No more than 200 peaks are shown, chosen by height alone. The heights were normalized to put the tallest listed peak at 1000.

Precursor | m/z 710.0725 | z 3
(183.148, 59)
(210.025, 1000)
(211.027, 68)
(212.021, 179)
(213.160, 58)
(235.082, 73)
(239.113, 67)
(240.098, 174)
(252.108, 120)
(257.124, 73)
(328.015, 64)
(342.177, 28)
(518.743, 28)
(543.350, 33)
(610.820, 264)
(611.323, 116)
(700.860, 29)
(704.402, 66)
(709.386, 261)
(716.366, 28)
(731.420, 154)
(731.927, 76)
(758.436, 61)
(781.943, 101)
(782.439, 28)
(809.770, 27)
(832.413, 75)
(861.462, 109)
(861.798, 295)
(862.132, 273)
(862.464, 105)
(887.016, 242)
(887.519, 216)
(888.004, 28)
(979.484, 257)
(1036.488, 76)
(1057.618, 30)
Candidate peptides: {"QQVPITPVAHSIVSQPLSVK": 0.90}
PTMs: none
Bond coverage: 7 of 19
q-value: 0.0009
Taxon: Pseudomonas putida
Neutral mass: 2127.196 Da
Explained peaks: 543.350 = y5; 758.436 = y7; 1057.618 = y10; 731.420 = y14++; 781.943 = y15++; 887.016 = y17++; 257.124 = b2; 239.113 = b2-H2O; 240.098 = b2-NH3; 704.402 = precursor-NH3+++; 731.927 = y14++ isotope; 782.439 = y15++ isotope; 887.519 = y17++ isotope

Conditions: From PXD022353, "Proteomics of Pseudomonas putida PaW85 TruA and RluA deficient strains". The origin of the sample is Pseudomonas putida KT2440. Sample details: strain: PaW85 (KT2440 isogenic); material: whole cells; genotype: rluA deletion; medium: M9 glucose + casamino acids; time: mid-log phase. The enzyme used for digestion was trypsin. Instrument for these spectra: LTQ Orbitrap XL.